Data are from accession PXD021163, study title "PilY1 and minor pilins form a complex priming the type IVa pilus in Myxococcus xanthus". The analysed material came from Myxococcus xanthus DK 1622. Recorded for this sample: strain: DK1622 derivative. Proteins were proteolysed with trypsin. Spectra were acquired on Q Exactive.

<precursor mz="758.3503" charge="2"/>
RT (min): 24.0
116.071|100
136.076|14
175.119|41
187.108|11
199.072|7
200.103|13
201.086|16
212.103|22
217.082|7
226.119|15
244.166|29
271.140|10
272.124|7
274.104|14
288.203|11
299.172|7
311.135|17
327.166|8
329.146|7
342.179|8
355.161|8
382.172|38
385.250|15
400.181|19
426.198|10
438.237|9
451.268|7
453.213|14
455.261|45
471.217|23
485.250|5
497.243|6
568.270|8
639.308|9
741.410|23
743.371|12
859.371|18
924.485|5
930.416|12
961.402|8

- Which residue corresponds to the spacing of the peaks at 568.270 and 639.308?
  Spacing 71.038 -> alanine (A), residue mass 71.037.

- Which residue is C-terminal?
  Proline, i.e. P.

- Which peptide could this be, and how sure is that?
  #1 EAAGAAPASASTASEGAP: 99%

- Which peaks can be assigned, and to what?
  y1 116.071 | y2 187.108 | int. SE-H2O 199.072 | int. AAG 200.103 | b2 201.086 | int. SE 217.082 | y3-H2O 226.119 | int. AAGA 271.140 | b3 272.124 | int. SEG 274.104 | b4-H2O 311.135 | int. APAS 327.166 | b4 329.146 | y4-H2O 355.161 | b5-H2O 382.172 | b5 400.181 | b6-H2O 453.213 | b6 471.217 | b7 568.270 | b8 639.308 | y10-H2O 859.371 | y11-H2O 930.416

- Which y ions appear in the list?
  y1 and y2.